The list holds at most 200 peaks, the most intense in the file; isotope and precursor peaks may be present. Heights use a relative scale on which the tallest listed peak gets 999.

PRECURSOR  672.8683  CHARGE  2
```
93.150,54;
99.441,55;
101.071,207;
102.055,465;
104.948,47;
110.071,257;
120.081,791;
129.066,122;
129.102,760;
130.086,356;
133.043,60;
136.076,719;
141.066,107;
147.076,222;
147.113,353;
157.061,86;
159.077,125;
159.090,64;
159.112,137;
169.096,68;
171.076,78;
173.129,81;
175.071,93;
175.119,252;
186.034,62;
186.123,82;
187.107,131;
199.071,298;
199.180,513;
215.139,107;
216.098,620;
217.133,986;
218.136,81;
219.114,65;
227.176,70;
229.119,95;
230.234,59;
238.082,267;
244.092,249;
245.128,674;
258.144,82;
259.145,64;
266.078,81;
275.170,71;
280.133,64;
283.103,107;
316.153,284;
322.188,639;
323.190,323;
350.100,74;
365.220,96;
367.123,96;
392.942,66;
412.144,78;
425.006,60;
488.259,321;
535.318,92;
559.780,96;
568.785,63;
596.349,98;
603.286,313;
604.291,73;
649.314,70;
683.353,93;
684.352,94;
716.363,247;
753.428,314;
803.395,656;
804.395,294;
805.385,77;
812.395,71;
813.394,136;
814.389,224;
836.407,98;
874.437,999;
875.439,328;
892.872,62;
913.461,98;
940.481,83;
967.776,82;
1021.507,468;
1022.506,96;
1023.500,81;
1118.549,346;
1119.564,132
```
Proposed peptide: LIPFASLDANQR, 99%
Formula: C60H97N17O18
Calculated mass: 1343.7197 Da
Error: +1.7 ppm
Intensity explained: 35%
Backbone bonds with an ion: 8 of 11
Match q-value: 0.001
Protein match: Bifunctional DNA-directed RNA polymerase subunit beta-beta' (rpoBC, O25806)
Residues: 240-251
Observed mass: 1343.722 Da
Termini: one end was not made by the enzyme
Order not fixed by the main ion series: A9-Q11
Fragment assignments:
y1 175.119
y4 488.259
y5 603.286
y6 716.363
y7 803.395
y8 874.437
y9 1021.507
y10 1118.549
y10++ 559.780
b2 227.176
a2 199.180
SLD internal 316.153
immonium Q 101.071
immonium F 120.081
y5 isotope 604.291
y7 isotope 804.395
y8 isotope 875.439
y9 isotope 1022.506
y9 2nd isotope 1023.500

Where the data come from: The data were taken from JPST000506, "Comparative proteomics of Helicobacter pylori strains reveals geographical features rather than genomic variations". Recorded for this sample: organism: Helicobacter pylori. Digested with trypsin.